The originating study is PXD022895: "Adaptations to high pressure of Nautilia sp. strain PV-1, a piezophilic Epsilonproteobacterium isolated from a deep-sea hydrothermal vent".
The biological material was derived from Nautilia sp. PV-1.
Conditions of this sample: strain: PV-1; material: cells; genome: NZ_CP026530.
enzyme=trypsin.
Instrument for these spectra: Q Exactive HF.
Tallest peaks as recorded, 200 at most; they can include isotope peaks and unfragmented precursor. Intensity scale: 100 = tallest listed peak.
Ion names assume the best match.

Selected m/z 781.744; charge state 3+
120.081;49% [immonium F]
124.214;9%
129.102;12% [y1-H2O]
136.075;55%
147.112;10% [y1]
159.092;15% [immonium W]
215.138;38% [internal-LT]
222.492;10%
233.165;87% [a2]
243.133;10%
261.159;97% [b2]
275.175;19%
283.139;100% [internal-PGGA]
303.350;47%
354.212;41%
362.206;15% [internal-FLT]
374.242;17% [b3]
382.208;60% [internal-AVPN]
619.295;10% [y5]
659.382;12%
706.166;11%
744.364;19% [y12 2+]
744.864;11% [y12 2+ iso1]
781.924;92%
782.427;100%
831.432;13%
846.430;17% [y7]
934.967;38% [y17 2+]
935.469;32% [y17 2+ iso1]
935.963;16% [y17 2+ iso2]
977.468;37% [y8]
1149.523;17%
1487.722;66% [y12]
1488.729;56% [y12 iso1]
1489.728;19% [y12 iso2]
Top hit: IFLTPGGAVPNIWMNIDDNKK
Match probability: 0.90
Formula: C107H167N27O30S
Calculated monoisotopic mass: 2342.2093 Da
From protein: Spfh domain protein (NAMH_1558, B9L6F9)
Residues: 330-350
Precursor neutral mass: 2342.210 Da